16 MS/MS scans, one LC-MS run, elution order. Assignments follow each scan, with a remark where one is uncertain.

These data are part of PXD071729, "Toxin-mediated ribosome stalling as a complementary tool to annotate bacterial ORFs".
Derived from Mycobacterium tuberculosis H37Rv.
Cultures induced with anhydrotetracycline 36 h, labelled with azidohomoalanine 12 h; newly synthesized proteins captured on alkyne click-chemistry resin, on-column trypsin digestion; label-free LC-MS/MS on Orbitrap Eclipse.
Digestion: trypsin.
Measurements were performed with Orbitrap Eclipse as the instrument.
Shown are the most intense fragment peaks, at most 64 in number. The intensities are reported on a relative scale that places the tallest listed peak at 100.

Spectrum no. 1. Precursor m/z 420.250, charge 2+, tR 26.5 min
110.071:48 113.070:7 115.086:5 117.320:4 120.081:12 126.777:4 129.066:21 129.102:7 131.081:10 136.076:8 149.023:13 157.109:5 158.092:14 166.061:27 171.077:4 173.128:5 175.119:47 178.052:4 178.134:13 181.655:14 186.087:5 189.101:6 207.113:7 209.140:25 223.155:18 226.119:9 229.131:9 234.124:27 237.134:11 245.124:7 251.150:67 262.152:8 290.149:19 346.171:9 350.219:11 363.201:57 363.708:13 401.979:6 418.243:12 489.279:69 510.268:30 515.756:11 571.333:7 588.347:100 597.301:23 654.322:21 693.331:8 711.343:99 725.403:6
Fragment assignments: 110.071: imm. H | 157.109: y1-H2O | 158.092: y1-NH3 | 175.119: y1 | 209.140: int(HV-CO) | 223.155: a2 | 229.131: y2-NH3 | 237.134: int(HV) | 251.150: b2 | 350.219: b3 | 363.201: y7²⁺ | 418.243: y4 | 489.279: y5 | 588.347: y6 | 725.403: y7
Assignment: LHVATAAR via the M+1 peak (0.99)
Share of listed intensity explained: 51%; Bond coverage: 5 of 7

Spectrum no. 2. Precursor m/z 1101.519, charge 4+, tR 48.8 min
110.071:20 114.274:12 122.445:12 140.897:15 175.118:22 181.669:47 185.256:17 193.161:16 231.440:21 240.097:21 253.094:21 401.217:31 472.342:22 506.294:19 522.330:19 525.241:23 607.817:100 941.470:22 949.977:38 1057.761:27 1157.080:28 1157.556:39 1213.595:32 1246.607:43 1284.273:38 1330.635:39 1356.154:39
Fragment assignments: 110.071: imm. H | 175.118: y1 | 253.094: int(HD) | 401.217: y3 | 607.817: y10²⁺ | 941.470: y16-NH3²⁺ | 949.977: y16²⁺ | 1157.556: y20²⁺ | 1284.273: y35³⁺ | 1356.154: y24²⁺
Assignment: SAQEHDKGDRPPSSEAPATQGEQTPTEQ(+0.98)IDSQSQQVRPER (0.35); alternatively SAQEHDKGDRPPSSEAPATQGEQTPTEQIDSQSQQVRPER via the M+1 peak (0.10); alternatively anything else (0.55)
The extra dalton could be deamidation or an isotope peak.

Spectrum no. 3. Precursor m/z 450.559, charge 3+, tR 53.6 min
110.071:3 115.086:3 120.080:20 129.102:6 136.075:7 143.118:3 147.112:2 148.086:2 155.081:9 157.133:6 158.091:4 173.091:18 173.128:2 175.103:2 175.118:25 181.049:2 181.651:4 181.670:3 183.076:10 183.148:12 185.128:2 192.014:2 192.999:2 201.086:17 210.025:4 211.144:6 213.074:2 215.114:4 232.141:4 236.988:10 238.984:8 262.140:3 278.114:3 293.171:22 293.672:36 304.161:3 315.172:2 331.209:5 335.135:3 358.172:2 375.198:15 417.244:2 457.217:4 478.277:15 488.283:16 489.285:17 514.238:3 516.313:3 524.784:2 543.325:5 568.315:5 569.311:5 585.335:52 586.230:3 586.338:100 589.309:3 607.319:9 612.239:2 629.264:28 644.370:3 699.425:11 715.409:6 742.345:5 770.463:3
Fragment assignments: 120.080: imm. F | 158.091: y1-NH3 | 175.118: y1 | 215.114: y2-NH3 | 232.141: y2 | 304.161: y5²⁺ | 331.209: y3 | 457.217: b4 | 478.277: y4 | 514.238: b5 | 589.309: y5-H2O | 607.319: y5 | 612.239: b6-NH3 | 629.264: b6 | 742.345: b7
Assignment: RNADGDIEFVGR via the M+1 peak (0.99)
Share of listed intensity explained: 22%; Bond coverage: 8 of 11

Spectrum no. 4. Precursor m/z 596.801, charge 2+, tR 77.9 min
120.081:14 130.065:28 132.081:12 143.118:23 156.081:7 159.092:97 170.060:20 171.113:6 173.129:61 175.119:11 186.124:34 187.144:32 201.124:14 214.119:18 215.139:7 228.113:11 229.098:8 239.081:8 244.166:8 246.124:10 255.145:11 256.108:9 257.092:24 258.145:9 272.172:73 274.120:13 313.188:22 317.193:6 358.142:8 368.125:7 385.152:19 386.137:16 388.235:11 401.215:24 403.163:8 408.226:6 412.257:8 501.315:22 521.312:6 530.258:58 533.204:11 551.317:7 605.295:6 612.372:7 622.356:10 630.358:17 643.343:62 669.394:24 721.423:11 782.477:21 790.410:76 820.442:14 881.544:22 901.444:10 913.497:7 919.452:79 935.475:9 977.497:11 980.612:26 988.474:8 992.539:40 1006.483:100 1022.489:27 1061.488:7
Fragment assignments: 143.118: a2 | 159.092: imm. W | 171.113: b2 | 175.119: y1 | 258.145: b3 | 317.193: y3 | 388.235: y4 | 501.315: y5 | 630.358: y6 | 820.442: y7 | 1022.489: y9
Assignment: GLSDW(+3.99)ELAAAR (0.75); alternatively anything else (0.25)

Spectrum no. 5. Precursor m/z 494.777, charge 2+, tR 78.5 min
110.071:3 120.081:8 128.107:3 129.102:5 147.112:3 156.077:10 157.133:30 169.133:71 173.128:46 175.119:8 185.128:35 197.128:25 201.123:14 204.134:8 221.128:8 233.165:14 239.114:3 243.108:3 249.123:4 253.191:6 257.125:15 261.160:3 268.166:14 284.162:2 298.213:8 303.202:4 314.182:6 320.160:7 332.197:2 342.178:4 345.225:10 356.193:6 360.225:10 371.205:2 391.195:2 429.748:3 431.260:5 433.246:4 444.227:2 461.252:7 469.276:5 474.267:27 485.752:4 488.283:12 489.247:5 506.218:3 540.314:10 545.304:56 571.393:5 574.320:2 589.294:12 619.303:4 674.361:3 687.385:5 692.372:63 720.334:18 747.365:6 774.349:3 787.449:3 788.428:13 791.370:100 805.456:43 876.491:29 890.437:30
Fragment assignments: 110.071: imm. H | 120.081: imm. F | 156.077: y1 | 173.128: a2 | 201.123: b2 | 239.114: y2-H2O | 257.125: y2 | 284.162: b3-H2O | 356.193: y3 | 469.276: y4 | 540.314: y5 | 687.385: y6 | 788.428: y7
Assignment: TVTFALVTH (0.98)
Share of listed intensity explained: 16%; Bond coverage: 7 of 8

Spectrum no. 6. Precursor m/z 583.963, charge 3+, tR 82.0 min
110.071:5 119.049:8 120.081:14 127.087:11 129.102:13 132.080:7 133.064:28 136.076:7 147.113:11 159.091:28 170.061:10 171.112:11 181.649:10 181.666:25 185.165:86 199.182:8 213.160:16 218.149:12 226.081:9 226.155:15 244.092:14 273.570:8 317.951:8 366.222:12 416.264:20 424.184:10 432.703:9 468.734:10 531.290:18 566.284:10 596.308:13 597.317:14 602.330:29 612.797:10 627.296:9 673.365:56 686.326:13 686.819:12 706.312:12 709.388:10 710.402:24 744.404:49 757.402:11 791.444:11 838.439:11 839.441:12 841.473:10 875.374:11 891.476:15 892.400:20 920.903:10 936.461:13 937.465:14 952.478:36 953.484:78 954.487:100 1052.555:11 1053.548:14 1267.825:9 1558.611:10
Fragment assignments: 110.071: imm. H | 159.091: imm. W | 416.264: y3 | 531.290: y4 | 602.330: y5 | 673.365: y6 | 744.404: y7 | 875.374: b7-NH3 | 892.400: b7
Assignment: WPLHDDQLAAADQLR via the M+1 peak (0.90)
Share of listed intensity explained: 21%; Bond coverage: 6 of 14

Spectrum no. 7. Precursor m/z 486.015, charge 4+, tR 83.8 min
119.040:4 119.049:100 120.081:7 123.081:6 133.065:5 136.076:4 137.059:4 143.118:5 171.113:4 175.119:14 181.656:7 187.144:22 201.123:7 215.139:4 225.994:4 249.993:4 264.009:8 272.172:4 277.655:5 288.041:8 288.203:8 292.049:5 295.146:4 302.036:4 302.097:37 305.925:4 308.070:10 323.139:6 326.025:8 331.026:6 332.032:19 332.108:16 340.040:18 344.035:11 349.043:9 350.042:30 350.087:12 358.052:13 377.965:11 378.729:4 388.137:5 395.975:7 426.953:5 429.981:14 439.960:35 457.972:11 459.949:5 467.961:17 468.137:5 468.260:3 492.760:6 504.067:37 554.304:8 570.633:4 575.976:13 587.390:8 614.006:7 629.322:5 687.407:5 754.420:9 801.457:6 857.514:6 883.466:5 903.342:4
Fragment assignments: 120.081: imm. F | 175.119: y1 | 187.144: a2 | 215.139: b2 | 277.655: y4²⁺ | 288.203: y2 | 468.260: b4-NH3 | 492.760: y8²⁺ | 554.304: y4 | 575.976: y15³⁺ | 754.420: y6 | 883.466: y7
Assignment: TLNRPGFGLTESLHELR via the M+1 peak (0.90)
Share of listed intensity explained: 15%; Bond coverage: 7 of 16

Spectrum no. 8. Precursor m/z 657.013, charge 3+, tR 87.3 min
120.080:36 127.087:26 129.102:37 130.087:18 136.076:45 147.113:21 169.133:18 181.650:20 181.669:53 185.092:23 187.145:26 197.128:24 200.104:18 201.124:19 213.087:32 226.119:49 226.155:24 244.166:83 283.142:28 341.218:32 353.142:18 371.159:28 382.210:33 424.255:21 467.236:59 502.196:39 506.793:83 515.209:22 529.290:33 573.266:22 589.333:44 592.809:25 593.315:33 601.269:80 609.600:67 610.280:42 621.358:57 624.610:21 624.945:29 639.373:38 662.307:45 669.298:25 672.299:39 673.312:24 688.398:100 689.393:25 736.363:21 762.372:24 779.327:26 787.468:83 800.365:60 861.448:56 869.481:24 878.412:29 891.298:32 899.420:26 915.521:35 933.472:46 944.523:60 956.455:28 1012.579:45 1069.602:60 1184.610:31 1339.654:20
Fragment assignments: 120.080: imm. F | 136.076: imm. Y | 185.092: b2-CH4SO | 506.793: y10²⁺ | 787.468: y7 | 915.521: y9 | 956.455: b9 | 1012.579: y10 | 1069.602: y11
Assignment: M(+15.99)TVYFIGAGPGAADLITVR via the M+1 peak (0.55); alternatively anything else (0.45)

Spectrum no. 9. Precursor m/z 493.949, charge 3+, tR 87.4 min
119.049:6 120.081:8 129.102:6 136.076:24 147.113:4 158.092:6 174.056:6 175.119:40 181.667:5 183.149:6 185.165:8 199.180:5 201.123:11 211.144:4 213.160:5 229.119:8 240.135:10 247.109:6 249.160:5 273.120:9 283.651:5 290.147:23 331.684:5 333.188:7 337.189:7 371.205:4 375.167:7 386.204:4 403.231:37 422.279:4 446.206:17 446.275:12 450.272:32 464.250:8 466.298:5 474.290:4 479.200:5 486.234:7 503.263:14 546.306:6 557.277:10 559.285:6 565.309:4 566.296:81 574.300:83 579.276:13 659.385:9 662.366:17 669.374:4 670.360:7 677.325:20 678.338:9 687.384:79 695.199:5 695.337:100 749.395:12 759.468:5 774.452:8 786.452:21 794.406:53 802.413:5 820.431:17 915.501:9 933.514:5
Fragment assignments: 136.076: imm. Y | 158.092: y1-NH3 | 175.119: y1 | 240.135: b3 | 331.684: y5²⁺ | 337.189: b4 | 422.279: a5 | 450.272: b5 | 565.309: y4 | 662.366: y5 | 749.395: y6 | 802.413: y7-H2O | 820.431: y7 | 915.501: y8-H2O | 933.514: y8
Assignment: PAAPIPLASPNIYR (0.99)
Share of listed intensity explained: 20%; Bond coverage: 9 of 13

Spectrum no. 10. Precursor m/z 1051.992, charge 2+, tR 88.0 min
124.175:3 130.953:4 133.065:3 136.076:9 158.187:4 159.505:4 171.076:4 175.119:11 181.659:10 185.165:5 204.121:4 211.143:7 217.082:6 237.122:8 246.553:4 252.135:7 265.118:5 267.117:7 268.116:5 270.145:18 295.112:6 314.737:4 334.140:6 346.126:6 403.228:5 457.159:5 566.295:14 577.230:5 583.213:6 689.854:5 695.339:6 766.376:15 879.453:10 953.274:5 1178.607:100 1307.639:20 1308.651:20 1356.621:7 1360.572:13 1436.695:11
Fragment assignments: 136.076: imm. Y | 175.119: y1 | 217.082: int(SE) | 237.122: int(TY-CO) | 265.118: int(TY) | 270.145: b3-H2O | 346.126: int(SEE) | 403.228: y3 | 566.295: y4 | 695.339: y5 | 766.376: y6 | 879.453: y7 | 1178.607: y10 | 1307.639: y11 | 1308.651: y11 iso1 | 1436.695: y12
Assignment: VSTYSEEEPTTLAEYVER (0.99)
Share of listed intensity explained: 67%; Bond coverage: 9 of 17

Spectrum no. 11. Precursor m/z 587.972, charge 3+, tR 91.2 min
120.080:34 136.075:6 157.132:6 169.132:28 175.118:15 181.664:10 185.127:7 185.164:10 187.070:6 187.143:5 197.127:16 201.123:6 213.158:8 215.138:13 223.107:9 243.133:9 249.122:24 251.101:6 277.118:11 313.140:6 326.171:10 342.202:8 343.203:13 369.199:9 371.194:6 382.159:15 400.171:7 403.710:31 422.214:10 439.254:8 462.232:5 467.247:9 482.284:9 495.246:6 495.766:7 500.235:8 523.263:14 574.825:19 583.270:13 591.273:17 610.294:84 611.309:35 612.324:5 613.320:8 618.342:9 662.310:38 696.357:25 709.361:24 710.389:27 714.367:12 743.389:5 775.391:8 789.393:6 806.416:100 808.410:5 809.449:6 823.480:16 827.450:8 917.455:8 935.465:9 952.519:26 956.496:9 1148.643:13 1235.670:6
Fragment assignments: 157.132: a2 | 169.132: int(PV-CO) | 175.118: y1 | 185.127: b2 | 187.070: int(GE) | 187.143: int(IT-CO) | 197.127: int(PV) | 215.138: int(IT) | 243.133: int(EI) | 326.171: int(EPV) | 371.194: b4 | 403.710: y7²⁺ | 422.214: y3 | 439.254: int(LEPV) | 500.235: b5 | 523.263: y4 | 610.294: y5 | 613.320: b6 | 696.357: y12²⁺ | 709.361: y6 | 714.367: b7 | 789.393: y14²⁺ | 806.416: y7 | 809.449: b8-H2O | 827.450: b8 | 917.455: y8-H2O | 935.465: y8 | 956.496: b9
Assignment: LAGEEITLEPVSTGW(+3.99)R (0.90)
Share of listed intensity explained: 52%; Bond coverage: 12 of 15

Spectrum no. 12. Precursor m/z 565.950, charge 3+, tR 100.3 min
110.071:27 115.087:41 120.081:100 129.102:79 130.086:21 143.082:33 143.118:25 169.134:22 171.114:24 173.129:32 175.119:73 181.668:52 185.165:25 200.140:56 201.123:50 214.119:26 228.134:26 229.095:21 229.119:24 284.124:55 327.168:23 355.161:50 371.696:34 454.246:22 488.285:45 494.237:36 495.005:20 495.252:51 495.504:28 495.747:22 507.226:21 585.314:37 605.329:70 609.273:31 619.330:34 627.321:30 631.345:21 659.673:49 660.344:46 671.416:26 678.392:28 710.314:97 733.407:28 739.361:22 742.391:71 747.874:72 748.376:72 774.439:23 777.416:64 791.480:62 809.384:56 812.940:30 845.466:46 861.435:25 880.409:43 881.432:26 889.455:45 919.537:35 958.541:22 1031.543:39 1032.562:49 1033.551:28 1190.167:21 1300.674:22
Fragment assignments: 120.081: imm. F | 175.119: y1 | 201.123: a2 | 229.119: b2 | 494.237: y3 | 609.273: y4 | 631.345: b6 | 710.314: y5 | 809.384: y6 | 880.409: y7
Assignment: VELAAFNAAVTDW(+3.99)ER (0.90)
Share of listed intensity explained: 21%; Bond coverage: 8 of 14

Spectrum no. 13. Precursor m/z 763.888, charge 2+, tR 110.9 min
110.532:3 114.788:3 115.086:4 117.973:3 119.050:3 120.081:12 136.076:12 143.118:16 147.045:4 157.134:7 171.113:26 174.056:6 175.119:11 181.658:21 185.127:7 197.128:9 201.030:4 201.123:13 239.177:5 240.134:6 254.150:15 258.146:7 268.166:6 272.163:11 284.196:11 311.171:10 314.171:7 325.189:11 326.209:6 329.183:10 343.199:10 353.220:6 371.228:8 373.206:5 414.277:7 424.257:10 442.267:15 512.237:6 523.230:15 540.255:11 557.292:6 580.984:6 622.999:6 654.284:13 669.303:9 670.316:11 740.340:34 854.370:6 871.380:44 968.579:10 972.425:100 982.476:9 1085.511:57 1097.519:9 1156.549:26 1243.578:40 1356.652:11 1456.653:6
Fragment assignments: 120.081: imm. F | 143.118: a2 | 157.134: int(AL-CO) | 171.113: b2 | 175.119: y1 | 185.127: int(AL) | 201.123: int(LS) | 254.150: int(ALS-H2O) | 272.163: int(ALS) | 284.196: b3 | 343.199: int(ALSA) | 353.220: b4-H2O | 371.228: b4 | 373.206: int(SALT) | 424.257: b5-H2O | 442.267: b5 | 523.230: y3-NH3 | 540.255: y3 | 669.303: y4 | 670.316: y11-NH3²⁺ | 740.340: y5 | 871.380: y6 | 972.425: y7 | 1085.511: y8 | 1156.549: y9 | 1243.578: y10 | 1356.652: y11
Assignment: VALSALTMAEW(+31.99)FR (0.90)
Share of listed intensity explained: 71%; Bond coverage: 10 of 12

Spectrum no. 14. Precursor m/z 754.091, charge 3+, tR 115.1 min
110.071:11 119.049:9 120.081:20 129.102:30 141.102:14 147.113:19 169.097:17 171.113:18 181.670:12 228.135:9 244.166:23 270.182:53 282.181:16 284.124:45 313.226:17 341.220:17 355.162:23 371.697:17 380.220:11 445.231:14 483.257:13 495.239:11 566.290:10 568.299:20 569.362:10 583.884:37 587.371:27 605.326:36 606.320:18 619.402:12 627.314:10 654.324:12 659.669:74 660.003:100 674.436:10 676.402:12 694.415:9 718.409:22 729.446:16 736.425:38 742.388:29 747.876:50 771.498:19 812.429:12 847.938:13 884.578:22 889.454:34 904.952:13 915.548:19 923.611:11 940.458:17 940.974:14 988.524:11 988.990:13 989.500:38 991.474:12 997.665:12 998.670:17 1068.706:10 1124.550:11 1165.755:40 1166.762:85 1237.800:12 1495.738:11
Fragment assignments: 129.102: y1-H2O | 147.113: y1 | 171.113: b2 | 729.446: y7 | 915.548: y9
Assignment: AVQIAEINYTAAVSVGVLLAEK via the M+1 peak (0.35); alternatively anything else (0.65)

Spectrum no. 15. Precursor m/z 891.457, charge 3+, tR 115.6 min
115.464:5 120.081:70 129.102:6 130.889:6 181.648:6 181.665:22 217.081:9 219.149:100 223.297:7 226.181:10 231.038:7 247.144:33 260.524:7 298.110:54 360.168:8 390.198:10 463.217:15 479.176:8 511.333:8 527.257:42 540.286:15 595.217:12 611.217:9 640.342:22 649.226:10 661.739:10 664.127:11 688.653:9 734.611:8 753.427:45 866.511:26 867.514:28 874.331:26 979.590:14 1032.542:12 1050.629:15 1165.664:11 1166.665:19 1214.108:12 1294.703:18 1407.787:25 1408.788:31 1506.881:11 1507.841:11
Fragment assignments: 120.081: imm. F | 129.102: y1-H2O | 217.081: int(TD) | 219.149: a2 | 247.144: b2 | 390.198: y3 | 463.217: b4 | 479.176: int(TDFD) | 527.257: y4 | 640.342: y5 | 753.427: y6 | 866.511: y7 | 867.514: y7 iso1 | 979.590: y8 | 1050.629: y9 | 1165.664: y10 | 1294.703: y11 | 1407.787: y12 | 1408.788: y12 iso1
Assignment: FVTDFDNQQAVLEDALILLHQDK (0.99)
Share of listed intensity explained: 63%; Bond coverage: 12 of 22

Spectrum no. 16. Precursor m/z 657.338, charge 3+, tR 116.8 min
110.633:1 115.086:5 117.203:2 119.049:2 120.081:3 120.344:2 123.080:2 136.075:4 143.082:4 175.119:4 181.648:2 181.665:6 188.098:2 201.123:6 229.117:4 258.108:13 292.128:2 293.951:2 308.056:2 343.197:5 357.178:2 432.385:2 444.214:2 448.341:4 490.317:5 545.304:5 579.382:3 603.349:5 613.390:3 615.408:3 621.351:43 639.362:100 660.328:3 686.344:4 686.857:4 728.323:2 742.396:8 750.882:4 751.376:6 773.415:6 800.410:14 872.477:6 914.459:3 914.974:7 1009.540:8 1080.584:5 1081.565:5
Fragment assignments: 115.086: a2 | 143.082: b2 | 175.119: y1 | 258.108: b3 | 357.178: int(LDQ) | 545.304: y4 | 660.328: y5 | 686.344: y11²⁺ | 750.882: y12²⁺ | 773.415: y6 | 800.410: y13²⁺ | 872.477: y7 | 914.459: y15²⁺ | 1009.540: y8 | 1080.584: y9
Assignment: AADIVETW(+3.99)AHVLDQLER (0.85); alternatively anything else (0.15)
Share of listed intensity explained: 26%; Bond coverage: 12 of 16